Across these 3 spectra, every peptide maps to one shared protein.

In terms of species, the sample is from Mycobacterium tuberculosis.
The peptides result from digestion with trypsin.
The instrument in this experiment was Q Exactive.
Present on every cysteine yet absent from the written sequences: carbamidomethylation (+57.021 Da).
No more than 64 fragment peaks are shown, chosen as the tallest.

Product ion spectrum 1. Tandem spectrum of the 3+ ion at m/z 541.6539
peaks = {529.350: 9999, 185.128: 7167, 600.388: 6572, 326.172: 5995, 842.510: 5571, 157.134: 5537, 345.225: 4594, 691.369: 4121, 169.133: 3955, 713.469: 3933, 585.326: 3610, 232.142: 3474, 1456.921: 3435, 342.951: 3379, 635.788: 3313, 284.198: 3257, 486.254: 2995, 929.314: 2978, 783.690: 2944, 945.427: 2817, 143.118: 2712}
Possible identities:
1) LAVSDVPVELAALIGR, probability 99%
Peaks accounted for: a2+ at 157.134 | b2+ at 185.128 | y2+ at 232.142 | b3+ at 284.198 | internal PVE at 326.172 | y3+ at 345.225 | b5+ at 486.254 | y5+ at 529.350 | b6+ at 585.326 | y6+ at 600.388 | y7+ at 713.469 | y8+ at 842.510

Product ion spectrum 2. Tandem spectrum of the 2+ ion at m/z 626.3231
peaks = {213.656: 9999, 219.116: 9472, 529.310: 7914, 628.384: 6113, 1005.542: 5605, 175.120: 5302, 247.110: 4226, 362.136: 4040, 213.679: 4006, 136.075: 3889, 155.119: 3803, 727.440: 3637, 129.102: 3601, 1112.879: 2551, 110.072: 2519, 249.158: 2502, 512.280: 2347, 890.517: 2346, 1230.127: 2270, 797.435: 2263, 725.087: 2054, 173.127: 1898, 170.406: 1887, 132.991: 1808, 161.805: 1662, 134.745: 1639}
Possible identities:
1) M(ox)VDYVVPTGVR, probability 99%
Peaks accounted for: imm(Y) at 136.075 | y1+ at 175.120 | a2+ at 219.116 | b2+ at 247.110 | b3+ at 362.136 | y5-NH3+ at 512.280 | y5+ at 529.310 | y6+ at 628.384 | y7+ at 727.440 | y8+ at 890.517 | y9+ at 1005.542

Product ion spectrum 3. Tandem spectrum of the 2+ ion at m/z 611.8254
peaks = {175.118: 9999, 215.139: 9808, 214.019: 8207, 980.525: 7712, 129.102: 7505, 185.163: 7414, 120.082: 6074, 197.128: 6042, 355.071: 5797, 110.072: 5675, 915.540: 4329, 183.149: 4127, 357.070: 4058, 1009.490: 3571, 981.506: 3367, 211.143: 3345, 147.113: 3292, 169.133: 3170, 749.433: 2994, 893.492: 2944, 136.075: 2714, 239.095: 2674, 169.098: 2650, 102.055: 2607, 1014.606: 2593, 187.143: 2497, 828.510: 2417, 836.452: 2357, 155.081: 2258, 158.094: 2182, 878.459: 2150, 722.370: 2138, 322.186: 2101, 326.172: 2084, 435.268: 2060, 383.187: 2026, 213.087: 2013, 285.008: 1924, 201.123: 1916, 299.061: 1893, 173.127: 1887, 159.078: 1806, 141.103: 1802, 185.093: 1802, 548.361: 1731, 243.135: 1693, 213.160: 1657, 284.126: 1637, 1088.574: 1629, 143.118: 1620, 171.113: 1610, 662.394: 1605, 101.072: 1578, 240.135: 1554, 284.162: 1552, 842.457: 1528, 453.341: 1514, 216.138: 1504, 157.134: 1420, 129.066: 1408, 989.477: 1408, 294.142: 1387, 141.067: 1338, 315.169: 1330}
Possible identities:
1) ELSGSSNLLFR, probability 99%
Peaks accounted for: a1+ at 102.055 | imm(F) at 120.082 | y1-NH3+ at 158.094 | y1+ at 175.118 | a2+ at 215.139 | b2+ at 243.135 | y2+ at 322.186 | y3+ at 435.268 | y4+ at 548.361 | y5+ at 662.394 | y6+ at 749.433 | y7+ at 836.452 | y8+ at 893.492 | y9+ at 980.525

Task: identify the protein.
2,3,4,5-tetrahydropyridine-2,6-dicarboxylate N-succinyltransferase (dapD, P9WP21).

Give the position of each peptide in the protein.
LAVSDVPVELAALIGR (42-57), MVDYVVPTGVR (151-161), ELSGSSNLLFR (280-290).

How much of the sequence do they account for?
Of the 317 residues in the protein, the peptides cover 38, or 12%.